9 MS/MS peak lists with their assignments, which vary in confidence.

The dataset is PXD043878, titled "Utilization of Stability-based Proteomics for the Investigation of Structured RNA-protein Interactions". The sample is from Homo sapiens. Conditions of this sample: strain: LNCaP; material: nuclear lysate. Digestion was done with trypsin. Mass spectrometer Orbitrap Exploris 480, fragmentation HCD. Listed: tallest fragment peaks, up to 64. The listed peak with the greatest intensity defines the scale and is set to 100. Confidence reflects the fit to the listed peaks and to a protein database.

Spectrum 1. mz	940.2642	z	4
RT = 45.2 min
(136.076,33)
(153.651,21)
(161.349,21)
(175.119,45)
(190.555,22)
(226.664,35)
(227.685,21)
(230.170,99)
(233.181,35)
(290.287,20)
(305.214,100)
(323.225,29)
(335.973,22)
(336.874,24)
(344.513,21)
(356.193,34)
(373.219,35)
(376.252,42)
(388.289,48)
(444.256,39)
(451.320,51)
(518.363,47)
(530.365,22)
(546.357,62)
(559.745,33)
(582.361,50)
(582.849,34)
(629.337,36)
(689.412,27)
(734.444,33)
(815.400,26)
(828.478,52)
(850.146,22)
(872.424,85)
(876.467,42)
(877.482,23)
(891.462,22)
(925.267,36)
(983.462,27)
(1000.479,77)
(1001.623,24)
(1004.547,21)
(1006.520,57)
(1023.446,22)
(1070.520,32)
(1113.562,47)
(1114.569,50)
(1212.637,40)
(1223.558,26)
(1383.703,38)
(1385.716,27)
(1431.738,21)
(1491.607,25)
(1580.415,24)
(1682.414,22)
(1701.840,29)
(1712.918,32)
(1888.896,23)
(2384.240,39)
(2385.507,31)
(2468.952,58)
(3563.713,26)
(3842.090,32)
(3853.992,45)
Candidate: (tmtpro)-AGIPK(tmtpro)EEVK(tmtpro)EAYM(ox)GNVLQGGEGQAPTR (0.90)
Elemental formula: C145[13C]21H272N38[15N]6O51S
Protein: Acetyl-CoA acetyltransferase, mitochondrial (ACAT1, P24752)
Protein positions: 79-105
Organism: Homo sapiens
Assigned peaks: 175.119: y1 | 373.219: y3 | 444.256: y4 | 629.337: y6 | 815.400: y8 | 872.424: y9 | 1000.479: y10 | 1113.562: y11 | 1212.637: y12 | 1383.703: y14 | 376.252: b1 | 546.357: b3 | 356.193: y3-17 | 983.462: y10-17 | 518.363: a3 | 136.076: immonium Y | 305.214: whole tag | 1114.569: y11 M+1

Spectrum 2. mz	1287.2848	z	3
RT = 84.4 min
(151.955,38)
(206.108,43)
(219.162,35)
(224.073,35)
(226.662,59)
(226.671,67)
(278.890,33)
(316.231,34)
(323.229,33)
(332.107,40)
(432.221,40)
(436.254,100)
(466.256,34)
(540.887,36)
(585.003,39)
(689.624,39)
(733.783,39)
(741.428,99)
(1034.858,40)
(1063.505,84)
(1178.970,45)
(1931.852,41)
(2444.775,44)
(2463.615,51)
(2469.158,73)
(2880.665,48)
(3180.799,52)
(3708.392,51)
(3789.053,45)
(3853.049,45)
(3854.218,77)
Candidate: (tmtpro)-MPGQTEDPAELM(ox)LENYDTMYLLDQPVLEQR (0.40); else (tmtpro)-MPGQTEDPAELMLENYDTM(ox)YLLDQPVLEQR (0.20); else something else (0.40)
The peaks do not settle the modification site.
Assigned peaks, assuming the first: 432.221: y3 | 741.428: y6 | 436.254: b1 | 1063.505: b7

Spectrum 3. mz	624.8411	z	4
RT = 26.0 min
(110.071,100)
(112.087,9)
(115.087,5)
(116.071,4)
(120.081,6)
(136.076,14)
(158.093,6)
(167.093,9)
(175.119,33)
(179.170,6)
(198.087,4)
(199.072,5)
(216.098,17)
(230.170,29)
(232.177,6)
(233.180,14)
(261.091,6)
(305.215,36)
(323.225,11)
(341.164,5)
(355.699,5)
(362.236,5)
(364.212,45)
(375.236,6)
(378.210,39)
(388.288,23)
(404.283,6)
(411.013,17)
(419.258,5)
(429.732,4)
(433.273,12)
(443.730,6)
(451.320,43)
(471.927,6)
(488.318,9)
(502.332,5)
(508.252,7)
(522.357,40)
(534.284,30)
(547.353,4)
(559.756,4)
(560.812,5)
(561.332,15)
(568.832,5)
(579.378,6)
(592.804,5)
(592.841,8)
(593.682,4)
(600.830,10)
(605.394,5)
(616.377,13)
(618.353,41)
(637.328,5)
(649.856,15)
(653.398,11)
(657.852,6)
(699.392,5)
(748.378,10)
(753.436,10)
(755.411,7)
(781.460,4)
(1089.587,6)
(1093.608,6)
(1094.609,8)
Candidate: (tmtpro)-GGDM(ox)SK(tmtpro)NVSQSQMAK(tmtpro) (0.98)
Elemental formula: C85[13C]21H181N23[15N]6O34S2
Protein: Signal recognition particle subunit SRP54 (SRP54, P61011)
Protein positions: 443-457
Organism: Homo sapiens
Assigned peaks: 451.320: y1 | 522.357: y2 | 653.398: y3 | 781.460: y4 | 362.236: b1 | 419.258: b2 | 534.284: b3 | 600.830: b6^2 | 657.852: b7^2 | 305.215: whole tag

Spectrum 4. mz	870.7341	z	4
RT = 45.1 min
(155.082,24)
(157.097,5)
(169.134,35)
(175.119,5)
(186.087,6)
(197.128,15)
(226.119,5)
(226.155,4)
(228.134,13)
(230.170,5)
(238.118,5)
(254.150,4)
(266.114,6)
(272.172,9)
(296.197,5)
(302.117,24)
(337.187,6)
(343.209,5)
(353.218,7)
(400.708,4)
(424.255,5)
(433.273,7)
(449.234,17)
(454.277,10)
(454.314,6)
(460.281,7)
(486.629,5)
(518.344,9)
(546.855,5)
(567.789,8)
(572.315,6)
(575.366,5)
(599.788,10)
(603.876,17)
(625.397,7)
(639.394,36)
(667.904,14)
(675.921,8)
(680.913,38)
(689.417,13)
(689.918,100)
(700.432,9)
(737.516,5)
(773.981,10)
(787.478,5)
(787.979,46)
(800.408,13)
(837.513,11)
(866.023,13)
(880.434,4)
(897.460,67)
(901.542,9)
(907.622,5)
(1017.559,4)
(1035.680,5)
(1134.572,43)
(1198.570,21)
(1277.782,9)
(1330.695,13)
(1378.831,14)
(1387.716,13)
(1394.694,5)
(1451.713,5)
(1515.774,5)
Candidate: (tmtpro)-K(tmtpro)AVQGGGATPVVGAVQGPVPGM(ox)PPMTQAPR (0.99)
Elemental formula: C140[13C]14H257N39[15N]4O43S2
Protein: U1 small nuclear ribonucleoprotein A (SNRPA, P09012)
Protein positions: 123-152
Organism: Homo sapiens
Assigned peaks: 175.119: y1 | 272.172: y2 | 343.209: y3 | 572.315: y5 | 800.408: y7 | 400.708: y7^2 | 897.460: y8 | 449.234: y8^2 | 1198.570: y11 | 599.788: y11^2 | 1394.694: y13 | 1451.713: y14 | 737.516: b1 | 907.622: b3 | 454.314: b3^2 | 1035.680: b4 | 518.344: b4^2 | 546.855: b5^2 | 575.366: b6^2 | 603.876: b7^2 | 1277.782: b8 | 639.394: b8^2 | 1378.831: b9 | 689.918: b9^2 | 787.979: b11^2 | 837.513: b12^2 | 866.023: b13^2 | 901.542: b14^2 | 880.434: y8-17 | 1134.572: y11-64 | 567.789: y11-64^2 | 1330.695: y13-64 | 1387.716: y14-64 | 1515.774: y15-64 | 680.913: b9-18^2 | 155.082: int. GP | 157.097: int. VG | 169.134: int. PV-28 | 186.087: int. QG | 197.128: int. PV | 228.134: int. VQ | 254.150: int. GPV | 296.197: int. PVV | 302.117: int. PGM(ox) | 353.218: int. PVVG | 424.255: int. PVVGA

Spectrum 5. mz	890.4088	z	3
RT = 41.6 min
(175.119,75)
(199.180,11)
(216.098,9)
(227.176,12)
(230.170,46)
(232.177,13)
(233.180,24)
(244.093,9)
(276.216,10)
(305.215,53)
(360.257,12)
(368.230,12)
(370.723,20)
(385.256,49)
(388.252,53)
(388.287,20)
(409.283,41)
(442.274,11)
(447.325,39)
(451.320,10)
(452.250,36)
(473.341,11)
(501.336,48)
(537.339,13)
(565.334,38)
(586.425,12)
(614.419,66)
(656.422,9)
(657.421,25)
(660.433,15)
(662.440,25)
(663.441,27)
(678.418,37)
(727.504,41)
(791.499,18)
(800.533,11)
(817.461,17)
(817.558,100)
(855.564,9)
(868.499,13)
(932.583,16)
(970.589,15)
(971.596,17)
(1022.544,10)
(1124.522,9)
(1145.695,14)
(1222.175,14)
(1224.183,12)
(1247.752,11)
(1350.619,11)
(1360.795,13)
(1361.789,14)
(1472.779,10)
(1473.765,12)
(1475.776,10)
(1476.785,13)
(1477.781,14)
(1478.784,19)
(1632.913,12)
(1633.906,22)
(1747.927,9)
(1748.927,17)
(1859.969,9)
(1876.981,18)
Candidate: (tmtpro)-HLANM(ox)MGEDPETFTQEDIDR (0.55); else (tmtpro)-HLANMM(ox)GEDPETFTQEDIDR (0.35)
The peaks do not settle the modification site.
Protein: Small ribosomal subunit protein uS9m (MRPS9, P82933)
Protein positions: 87-106
Organism: Homo sapiens
Assigned peaks, assuming the first: 175.119: y1 | 1124.522: y9 | 1350.619: y11 | 442.274: b1 | 370.723: b4^2 | 305.215: whole tag

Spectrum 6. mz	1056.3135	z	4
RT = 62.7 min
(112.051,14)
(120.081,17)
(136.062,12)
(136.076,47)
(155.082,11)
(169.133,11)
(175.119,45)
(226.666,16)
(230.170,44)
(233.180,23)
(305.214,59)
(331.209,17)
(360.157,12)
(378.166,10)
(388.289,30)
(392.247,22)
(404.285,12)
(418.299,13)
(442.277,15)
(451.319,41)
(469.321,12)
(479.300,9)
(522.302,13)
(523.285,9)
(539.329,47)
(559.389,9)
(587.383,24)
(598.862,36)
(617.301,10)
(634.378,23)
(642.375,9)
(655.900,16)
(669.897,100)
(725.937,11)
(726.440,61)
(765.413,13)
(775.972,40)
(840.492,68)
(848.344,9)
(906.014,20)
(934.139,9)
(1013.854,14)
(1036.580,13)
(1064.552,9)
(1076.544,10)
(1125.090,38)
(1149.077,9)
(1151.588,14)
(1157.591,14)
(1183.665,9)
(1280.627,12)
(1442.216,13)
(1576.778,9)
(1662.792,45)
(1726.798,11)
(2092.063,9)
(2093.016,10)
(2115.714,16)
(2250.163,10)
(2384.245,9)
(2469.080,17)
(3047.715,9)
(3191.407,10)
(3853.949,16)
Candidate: (tmtpro)-SLK(tmtpro)SGDAAIVEMVPGK(tmtpro)PM(ox)CVESFSQYPPLGR (0.98)
Elemental formula: C169[13C]21H308N40[15N]6O54S3
Protein: Elongation factor 1-alpha 2 (EEF1A2, Q05639)
Protein positions: 393-423
Organism: Homo sapiens
Assigned peaks: 175.119: y1 | 442.277: y4 | 539.329: y5 | 1064.552: y9 | 1151.588: y10 | 1280.627: y11 | 1726.798: y15 | 392.247: b1 | 469.321: b3^2 | 598.862: b6^2 | 634.378: b7^2 | 669.897: b8^2 | 726.440: b9^2 | 775.972: b10^2 | 840.492: b11^2 | 906.014: b12^2 | 522.302: y5-17 | 1662.792: y15-64 | 155.082: int. PG | 360.157: int. VEM | 587.383: int. PGK(tmtpro) | 120.081: immonium F | 136.076: immonium Y | 305.214: whole tag

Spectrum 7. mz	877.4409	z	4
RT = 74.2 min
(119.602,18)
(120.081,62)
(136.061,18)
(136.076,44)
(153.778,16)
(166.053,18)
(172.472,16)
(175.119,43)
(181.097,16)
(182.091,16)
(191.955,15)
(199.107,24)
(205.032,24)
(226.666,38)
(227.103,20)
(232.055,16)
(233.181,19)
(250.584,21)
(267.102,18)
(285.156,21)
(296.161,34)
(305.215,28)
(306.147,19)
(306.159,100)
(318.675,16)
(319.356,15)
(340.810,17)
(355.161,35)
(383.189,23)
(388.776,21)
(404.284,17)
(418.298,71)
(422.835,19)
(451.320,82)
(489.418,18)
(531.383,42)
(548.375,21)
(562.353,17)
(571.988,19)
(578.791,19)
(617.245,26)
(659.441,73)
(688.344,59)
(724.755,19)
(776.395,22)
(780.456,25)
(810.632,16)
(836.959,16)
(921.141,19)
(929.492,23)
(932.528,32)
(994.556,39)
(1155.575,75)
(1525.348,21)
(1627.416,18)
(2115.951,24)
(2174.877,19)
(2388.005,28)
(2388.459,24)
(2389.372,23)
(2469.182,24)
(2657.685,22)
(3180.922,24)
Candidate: (tmtpro)-LLQYGDM(ox)EEGASPPTLESLPEQLPVADMR (0.90)
Elemental formula: C146[13C]7H245N35[15N]2O52S2
Protein: Engulfment and cell motility protein 3 (ELMO3, Q96BJ8)
Protein positions: 572-600
Organism: Homo sapiens
Assigned peaks: 175.119: y1 | 306.159: y2 | 688.344: y6 | 929.492: y8 | 1155.575: y10 | 418.298: b1 | 531.383: b2 | 659.441: b3 | 994.556: b6 | 296.161: int. PPT | 355.161: int. PEQ | 136.076: immonium Y | 305.215: whole tag

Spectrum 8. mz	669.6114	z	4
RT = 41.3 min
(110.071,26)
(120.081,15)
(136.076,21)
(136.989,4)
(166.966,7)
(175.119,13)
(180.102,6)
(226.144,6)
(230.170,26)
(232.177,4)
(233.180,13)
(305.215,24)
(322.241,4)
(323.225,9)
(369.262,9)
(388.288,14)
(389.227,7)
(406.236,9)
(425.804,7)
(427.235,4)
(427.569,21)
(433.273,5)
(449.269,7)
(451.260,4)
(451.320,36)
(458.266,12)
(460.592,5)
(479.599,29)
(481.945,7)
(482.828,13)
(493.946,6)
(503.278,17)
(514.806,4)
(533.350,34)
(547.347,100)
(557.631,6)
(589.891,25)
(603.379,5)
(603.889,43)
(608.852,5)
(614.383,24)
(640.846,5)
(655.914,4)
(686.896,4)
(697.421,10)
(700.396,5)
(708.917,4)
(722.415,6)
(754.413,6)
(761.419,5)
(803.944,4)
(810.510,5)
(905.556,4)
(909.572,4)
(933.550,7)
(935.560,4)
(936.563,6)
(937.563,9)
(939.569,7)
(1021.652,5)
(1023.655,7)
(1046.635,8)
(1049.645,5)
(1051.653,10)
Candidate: (tmtpro)-M(ox)SGK(tmtpro)HDVGAYMLM(ox)YK(tmtpro) (0.90); else (tmtpro)-M(ox)SGK(tmtpro)HDVGAYM(ox)LMYK(tmtpro) (0.05)
The peaks do not settle the modification site.
Elemental formula: C100[13C]21H194N22[15N]6O32S3
Protein: DNA-dependent protein kinase catalytic subunit (PRKDC, P78527)
Protein positions: 3846-3860
Organism: Homo sapiens
Assigned peaks, assuming the first: 451.320: y1 | 614.383: y2 | 761.419: y3 | 503.278: y5^2 | 514.806: b4^2 | 389.227: b5^3 | 640.846: b6^2 | 427.569: b6^3 | 460.592: b7^3 | 479.599: b8^3 | 754.413: b9^2 | 557.631: b10^3 | 697.421: y3-64 | 810.510: y4-64 | 110.071: immonium H | 136.076: immonium Y | 305.215: whole tag

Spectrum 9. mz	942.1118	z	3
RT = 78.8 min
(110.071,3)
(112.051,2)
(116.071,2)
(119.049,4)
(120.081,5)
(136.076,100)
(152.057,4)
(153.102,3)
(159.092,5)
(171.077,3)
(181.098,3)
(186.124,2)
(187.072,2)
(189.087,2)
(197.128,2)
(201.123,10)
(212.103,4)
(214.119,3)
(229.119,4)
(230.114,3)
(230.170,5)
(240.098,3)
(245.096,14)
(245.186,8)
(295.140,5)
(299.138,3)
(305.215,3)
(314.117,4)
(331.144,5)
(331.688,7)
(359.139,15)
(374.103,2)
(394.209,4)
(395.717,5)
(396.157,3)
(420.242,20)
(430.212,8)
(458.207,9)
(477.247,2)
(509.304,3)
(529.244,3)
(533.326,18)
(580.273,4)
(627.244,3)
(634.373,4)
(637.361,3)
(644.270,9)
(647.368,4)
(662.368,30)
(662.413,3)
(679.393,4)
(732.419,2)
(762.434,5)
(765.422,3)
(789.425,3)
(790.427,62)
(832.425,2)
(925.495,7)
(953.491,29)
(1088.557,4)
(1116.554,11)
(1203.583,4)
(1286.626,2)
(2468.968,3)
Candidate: (tmtpro)-DIEQYYSTQIDEM(ox)PM(ox)NVADLI (0.90)
Elemental formula: C116[13C]7H191N25[15N]2O44S2
Protein: Eukaryotic initiation factor 4A-III (EIF4A3, P38919)
Protein positions: 391-411
Organism: Homo sapiens
Assigned peaks: 245.186: y2 | 420.242: b1 | 533.326: b2 | 662.368: b3 | 790.427: b4 | 953.491: b5 | 1116.554: b6 | 1203.583: b7 | 1286.626: b8-18 | 634.373: a3 | 762.434: a4 | 925.495: a5 | 1088.557: a6 | 171.077: int. ST-18 | 186.124: int. NV-28 | 187.072: int. AD | 189.087: int. ST | 201.123: int. ID-28 | 212.103: int. TQ-18 | 214.119: int. NV | 229.119: int. ID | 230.114: int. TQ | 245.096: int. M(ox)P | 359.139: int. PM(ox)N | 458.207: int. PM(ox)NV | 529.244: int. PM(ox)NVA | 644.270: int. PM(ox)NVAD | 136.076: immonium Y | 305.215: whole tag